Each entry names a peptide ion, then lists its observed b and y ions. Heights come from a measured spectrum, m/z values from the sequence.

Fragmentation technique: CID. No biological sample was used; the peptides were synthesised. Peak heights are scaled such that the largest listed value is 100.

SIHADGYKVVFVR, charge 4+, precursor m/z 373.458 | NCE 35
BEGIN PEAKS
> 137.597 <2> [y2^2]
> 169.595 <1> [b3^2]
> 175.119 <9> [y1]
> 201.123 <5> [b2]
> 205.113 <2> [b4^2]
> 211.132 <16> [y3^2]
> 260.666 <7> [y4^2]
> 262.627 <11> [b5^2]
> 274.187 <55> [y2]
> 291.138 <2> [b6^2]
> 291.480 <2> [b8^3]
> 304.188 <1> [y7^3]
> 310.200 <5> [y5^2]
> 323.196 <2> [y8^3]
> 324.503 <8> [b9^3]
> 338.182 <7> [b3]
> 357.526 <9> [b10^3]
> 361.538 <4> [y9^3]
> 374.247 <1> [y6^2]
> 385.217 <2> [y10^3]
> 406.549 <2> [b11^3]
> 409.219 <1> [b4]
> 421.256 <71> [y3]
> 430.903 <100> [y11^3]
> 436.717 <6> [b8^2]
> 439.571 <1> [b12^3]
> 455.779 <4> [y7^2]
> 468.598 <81> [y12^3]
> 484.290 <28> [y8^2]
> 486.251 <20> [b9^2]
> 520.324 <14> [y4]
> 524.246 <3> [b5]
> 535.785 <47> [b10^2]
> 541.803 <8> [y9^2]
> 577.322 <6> [y10^2]
> 581.268 <2> [b6]
> 609.319 <4> [b11^2]
> 619.393 <4> [y5]
> 645.851 <1> [y11^2]
> 744.331 <6> [b7]
> 747.488 <1> [y6]
> 872.426 <3> [b8]
> 971.495 <1> [b9]
END PEAKS

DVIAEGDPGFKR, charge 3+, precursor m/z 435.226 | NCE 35
BEGIN PEAKS
> 152.111 <1> [y2^2]
> 175.119 <1> [y1]
> 215.103 <16> [b2]
> 254.156 <1> [y4^2]
> 302.682 <17> [y5^2]
> 328.187 <9> [b3]
> 360.195 <1> [y6^2]
> 388.706 <9> [y7^2]
> 399.224 <3> [b4]
> 450.282 <1> [y3]
> 453.227 <7> [y8^2]
> 488.746 <56> [y9^2]
> 507.304 <1> [y4]
> 528.266 <2> [b5]
> 545.288 <100> [y10^2]
> 565.280 <1> [b11^2]
> 585.288 <1> [b6]
> 594.822 <1> [y11^2]
> 604.357 <3> [y5]
> 700.315 <3> [b7]
> 719.383 <1> [y6]
> 776.405 <1> [y7]
> 905.448 <1> [y8]
END PEAKS

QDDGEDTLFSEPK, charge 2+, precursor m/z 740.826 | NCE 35
BEGIN PEAKS
> 244.093 <35> [b2]
> 244.166 <35> [y2]
> 359.120 <5> [b3]
> 373.208 <15> [y3]
> 411.224 <4> [y7^2]
> 416.141 <2> [b4]
> 460.240 <60> [y4]
> 468.737 <1> [y8^2]
> 533.259 <3> [y9^2]
> 545.184 <9> [b5]
> 607.309 <100> [y5]
> 619.283 <9> [y11^2]
> 660.211 <13> [b6]
> 720.393 <45> [y6]
> 761.258 <5> [b7]
> 821.440 <52> [y7]
> 874.342 <11> [b8]
> 936.467 <90> [y8]
> 1021.411 <10> [b9]
> 1065.510 <12> [y9]
> 1108.443 <4> [b10]
> 1122.531 <18> [y10]
> 1237.485 <35> [b11]
> 1237.558 <35> [y11]
> 1334.538 <5> [b12]
> 1352.585 <5> [y12]
END PEAKS

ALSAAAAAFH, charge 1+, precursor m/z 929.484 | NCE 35
BEGIN PEAKS
> 272.160 <1> [b3]
> 303.145 <10> [y2]
> 343.198 <2> [b4]
> 374.182 <33> [y3]
> 414.235 <7> [b5]
> 445.219 <33> [y4]
> 485.272 <19> [b6]
> 516.257 <32> [y5]
> 556.309 <45> [b7]
> 587.294 <33> [y6]
> 627.346 <88> [b8]
> 658.331 <39> [y7]
> 745.363 <32> [y8]
> 774.414 <100> [b9]
> 858.447 <2> [y9]
END PEAKS

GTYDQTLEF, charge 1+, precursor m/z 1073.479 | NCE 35
BEGIN PEAKS
> 322.140 <1> [b3]
> 408.213 <1> [y3]
> 437.167 <6> [b4]
> 509.261 <3> [y4]
> 565.225 <10> [b5]
> 637.319 <5> [y5]
> 666.273 <17> [b6]
> 752.346 <4> [y6]
> 779.357 <49> [b7]
> 908.400 <100> [b8]
> 915.409 <5> [y7]
END PEAKS

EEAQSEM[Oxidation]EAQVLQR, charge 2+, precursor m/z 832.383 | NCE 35
BEGIN PEAKS
> 259.092 <1> [b2]
> 303.178 <27> [y2]
> 330.130 <2> [b3]
> 416.262 <100> [y3]
> 422.238 <1> [y7^2]
> 458.188 <4> [b4]
> 515.330 <73> [y4]
> 545.220 <3> [b5]
> 560.277 <1> [y9^2]
> 603.793 <5> [y10^2]
> 643.389 <48> [y5]
> 667.822 <21> [y11^2]
> 674.263 <6> [b6]
> 703.341 <32> [y12^2]
> 714.426 <32> [y6]
> 821.298 <4> [b7]
> 843.468 <18> [y7]
> 950.341 <10> [b8]
> 990.504 <40> [y8]
> 1021.378 <16> [b9]
> 1119.546 <18> [y9]
> 1149.436 <25> [b10]
> 1206.578 <53> [y10]
> 1248.505 <58> [b11]
> 1334.637 <4> [y11]
> 1361.589 <25> [b12]
> 1405.674 <1> [y12]
> 1489.647 <11> [b13]
> 1534.717 <1> [y13]
END PEAKS

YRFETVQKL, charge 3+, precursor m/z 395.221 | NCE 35
BEGIN PEAKS
> 132.102 <6> [y1]
> 160.589 <1> [b2^2]
> 194.631 <3> [y3^2]
> 234.124 <1> [b3^2]
> 244.166 <21> [y4^2]
> 260.197 <8> [y2]
> 294.689 <32> [y5^2]
> 298.645 <53> [b4^2]
> 320.172 <12> [b2]
> 349.169 <66> [b5^2]
> 359.211 <1> [y6^2]
> 388.255 <100> [y3]
> 398.703 <1> [b6^2]
> 432.745 <8> [y7^2]
> 462.732 <5> [b7^2]
> 467.240 <4> [b3]
> 487.324 <52> [y4]
> 510.795 <3> [y8^2]
> 526.780 <13> [b8^2]
> 588.372 <36> [y5]
> 596.283 <38> [b4]
> 697.330 <29> [b5]
> 717.414 <1> [y6]
> 796.399 <3> [b6]
> 924.457 <3> [b7]
END PEAKS

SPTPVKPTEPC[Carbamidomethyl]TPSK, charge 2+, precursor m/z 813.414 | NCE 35
BEGIN PEAKS
> 234.145 <1> [y2]
> 286.140 <2> [b3]
> 331.198 <20> [y3]
> 354.208 <1> [b7^2]
> 383.193 <1> [b4]
> 432.245 <4> [y4]
> 460.213 <1> [y8^2]
> 469.253 <1> [b9^2]
> 482.261 <8> [b5]
> 508.740 <1> [y9^2]
> 572.787 <10> [y10^2]
> 592.276 <3> [y5]
> 597.795 <1> [b11^2]
> 610.356 <11> [b6]
> 622.321 <1> [y11^2]
> 648.319 <3> [b12^2]
> 670.848 <74> [y12^2]
> 689.329 <56> [y6]
> 696.845 <2> [b13^2]
> 707.409 <2> [b7]
> 721.371 <38> [y13^2]
> 740.361 <4> [b14^2]
> 769.898 <7> [y14^2]
> 818.371 <1> [y7]
> 919.419 <5> [y8]
> 937.499 <39> [b9]
> 1016.472 <100> [y9]
> 1034.552 <1> [b10]
> 1144.567 <16> [y10]
> 1194.582 <4> [b11]
> 1243.635 <4> [y11]
> 1295.630 <22> [b12]
> 1340.688 <19> [y12]
> 1392.683 <1> [b13]
> 1441.736 <3> [y13]
> 1479.715 <2> [b14]
END PEAKS

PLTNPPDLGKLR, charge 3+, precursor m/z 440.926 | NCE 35
BEGIN PEAKS
> 144.605 <1> [y2^2]
> 175.119 <1> [y1]
> 208.653 <1> [y3^2]
> 211.144 <13> [b2]
> 237.163 <2> [y4^2]
> 288.203 <4> [y2]
> 293.705 <45> [y5^2]
> 312.192 <5> [b3]
> 351.219 <1> [y6^2]
> 399.745 <8> [y7^2]
> 416.298 <3> [y3]
> 426.235 <12> [b4]
> 448.272 <50> [y8^2]
> 473.319 <14> [y4]
> 505.293 <13> [y9^2]
> 517.287 <1> [b10^2]
> 523.287 <2> [b5]
> 555.817 <100> [y10^2]
> 573.830 <1> [b11^2]
> 586.404 <5> [y5]
> 612.359 <21> [y11^2]
> 620.340 <1> [b6]
> 701.430 <4> [y6]
> 735.367 <10> [b7]
> 798.483 <5> [y7]
> 848.451 <1> [b8]
> 895.536 <6> [y8]
> 905.473 <1> [b9]
> 1009.579 <1> [y9]
> 1033.568 <1> [b10]
END PEAKS

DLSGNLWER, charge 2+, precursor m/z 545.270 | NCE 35
BEGIN PEAKS
> 175.119 <4> [y1]
> 229.118 <23> [b2]
> 302.166 <1> [y4^2]
> 304.162 <11> [y2]
> 316.150 <9> [b3]
> 359.188 <1> [y5^2]
> 373.172 <1> [b4]
> 431.214 <18> [y7^2]
> 487.215 <6> [b5]
> 487.756 <6> [y8^2]
> 490.241 <32> [y3]
> 600.299 <12> [b6]
> 603.325 <11> [y4]
> 717.368 <7> [y5]
> 774.389 <27> [y6]
> 786.378 <5> [b7]
> 861.421 <100> [y7]
> 915.421 <5> [b8]
END PEAKS

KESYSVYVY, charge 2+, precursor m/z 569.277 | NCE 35
BEGIN PEAKS
> 182.081 <29> [y1]
> 258.145 <1> [b2]
> 281.150 <16> [y2]
> 298.140 <1> [b5^2]
> 345.177 <1> [b3]
> 429.206 <14> [b7^2]
> 444.213 <15> [y3]
> 478.740 <60> [b8^2]
> 508.240 <5> [b4]
> 543.281 <2> [y4]
> 595.272 <2> [b5]
> 630.313 <2> [y5]
> 694.341 <24> [b6]
> 793.377 <1> [y6]
> 857.404 <43> [b7]
> 880.409 <1> [y7]
> 956.472 <100> [b8]
END PEAKS

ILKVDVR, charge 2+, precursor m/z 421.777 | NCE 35
BEGIN PEAKS
> 175.119 <2> [y1]
> 227.175 <5> [b2]
> 274.187 <100> [y2]
> 285.186 <1> [b5^2]
> 308.692 <21> [y5^2]
> 334.721 <1> [b6^2]
> 355.270 <2> [b3]
> 365.235 <8> [y6^2]
> 389.214 <4> [y3]
> 454.339 <3> [b4]
> 488.283 <13> [y4]
> 569.366 <79> [b5]
> 616.378 <25> [y5]
> 668.434 <1> [b6]
> 729.462 <2> [y6]
END PEAKS

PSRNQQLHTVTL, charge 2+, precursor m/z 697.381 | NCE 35
BEGIN PEAKS
> 233.150 <4> [y2]
> 332.218 <1> [y3]
> 341.193 <2> [b3]
> 342.208 <1> [y6^2]
> 356.180 <1> [b6^2]
> 406.237 <1> [y7^2]
> 433.266 <3> [y4]
> 455.236 <2> [b4]
> 470.267 <1> [y8^2]
> 481.252 <28> [b8^2]
> 527.288 <1> [y9^2]
> 531.776 <48> [b9^2]
> 570.325 <16> [y5]
> 581.310 <100> [b10^2]
> 583.295 <6> [b5]
> 605.339 <4> [y10^2]
> 631.834 <65> [b11^2]
> 648.855 <9> [y11^2]
> 683.409 <7> [y6]
> 711.353 <7> [b6]
> 811.467 <2> [y7]
> 824.437 <33> [b7]
> 939.526 <1> [y8]
> 961.496 <21> [b8]
> 1053.569 <1> [y9]
> 1062.544 <2> [b9]
> 1161.612 <2> [b10]
> 1296.702 <1> [y11]
END PEAKS